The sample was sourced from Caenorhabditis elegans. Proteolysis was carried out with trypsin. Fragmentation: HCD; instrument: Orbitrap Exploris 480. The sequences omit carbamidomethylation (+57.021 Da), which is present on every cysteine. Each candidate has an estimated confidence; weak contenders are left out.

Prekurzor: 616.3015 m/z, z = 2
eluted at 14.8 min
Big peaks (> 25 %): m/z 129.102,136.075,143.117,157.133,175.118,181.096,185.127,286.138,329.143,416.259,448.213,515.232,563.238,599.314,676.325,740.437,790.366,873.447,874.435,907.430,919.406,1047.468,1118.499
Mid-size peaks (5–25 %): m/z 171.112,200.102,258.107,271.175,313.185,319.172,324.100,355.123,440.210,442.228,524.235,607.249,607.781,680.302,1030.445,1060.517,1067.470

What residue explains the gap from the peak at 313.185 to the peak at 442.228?
Spacing 129.043 -> glutamate (E), residue mass 129.043.

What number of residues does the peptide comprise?
It contains 11 residues.

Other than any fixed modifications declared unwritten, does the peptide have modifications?
Modifications to report: none.

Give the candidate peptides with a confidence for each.
IAQENIDESGR (prob. 0.99)

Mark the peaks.
157.133	a2
175.118	y1
185.127	b2
200.102	internal AQ
258.107	internal QE
313.185	b3
319.172	y3
329.143	internal AQE
442.228	b4
448.213	y4
515.232	y9-H2O^2
524.235	y9^2
563.238	y5
607.781	parent-NH3^2
676.325	y6
790.366	y7
919.406	y8
1030.445	y9-NH3
1047.468	y9
1118.499	y10